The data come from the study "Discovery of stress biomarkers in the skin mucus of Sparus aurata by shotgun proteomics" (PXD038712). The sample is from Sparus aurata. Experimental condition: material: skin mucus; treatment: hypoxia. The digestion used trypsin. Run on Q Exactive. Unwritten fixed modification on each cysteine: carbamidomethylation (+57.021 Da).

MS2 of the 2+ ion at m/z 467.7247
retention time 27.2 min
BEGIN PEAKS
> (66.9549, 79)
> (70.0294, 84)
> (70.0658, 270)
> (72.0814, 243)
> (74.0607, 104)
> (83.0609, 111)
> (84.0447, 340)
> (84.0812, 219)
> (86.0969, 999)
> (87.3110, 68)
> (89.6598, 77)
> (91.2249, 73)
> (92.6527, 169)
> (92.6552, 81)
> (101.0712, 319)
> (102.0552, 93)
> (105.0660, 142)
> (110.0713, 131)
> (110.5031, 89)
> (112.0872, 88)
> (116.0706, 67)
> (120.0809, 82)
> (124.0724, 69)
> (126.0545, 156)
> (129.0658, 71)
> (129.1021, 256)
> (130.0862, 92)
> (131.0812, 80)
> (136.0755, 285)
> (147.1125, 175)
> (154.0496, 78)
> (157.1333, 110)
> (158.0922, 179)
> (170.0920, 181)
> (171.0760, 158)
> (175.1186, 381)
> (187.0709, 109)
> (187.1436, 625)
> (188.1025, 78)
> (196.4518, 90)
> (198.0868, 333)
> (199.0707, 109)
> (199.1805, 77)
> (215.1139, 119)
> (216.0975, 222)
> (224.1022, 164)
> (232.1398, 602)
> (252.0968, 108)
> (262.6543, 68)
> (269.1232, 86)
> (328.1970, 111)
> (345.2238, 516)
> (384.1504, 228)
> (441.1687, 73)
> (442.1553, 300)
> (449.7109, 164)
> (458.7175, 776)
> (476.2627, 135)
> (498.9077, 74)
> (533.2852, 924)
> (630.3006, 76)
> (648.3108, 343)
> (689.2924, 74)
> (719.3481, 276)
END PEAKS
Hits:
1) QSADGMLGR: 99%
Calculated monoisotopic mass: 933.4338 Da
Error: +1.1 ppm
Share of listed intensity explained: 59%
Bonds covered: 7 of 8
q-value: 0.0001
Precursor neutral mass: 933.435 Da
Residues the ladder does not order: Q1-S2
Ion assignments: imm. L/I 86.0969, y5 533.2852, parent-H2O++ 458.7175, y2 232.1398, y3 345.2238, y1 175.1186, y6 648.3108, imm. Q-NH3 84.0447, b2-H2O 198.0868, a1 101.0712, b5-NH3 442.1553, y7 719.3481, b4-H2O 384.1504, b2 216.0975, y1-NH3 158.0922, y4 476.2627, y2-NH3 215.1139, y3-NH3 328.1970, int. AD 187.0709, b2-NH3 199.0707, imm. R-NH3 112.0872, b3-H2O 269.1232, a2 188.1025, y6-H2O 630.3006, b5-H2O 441.1687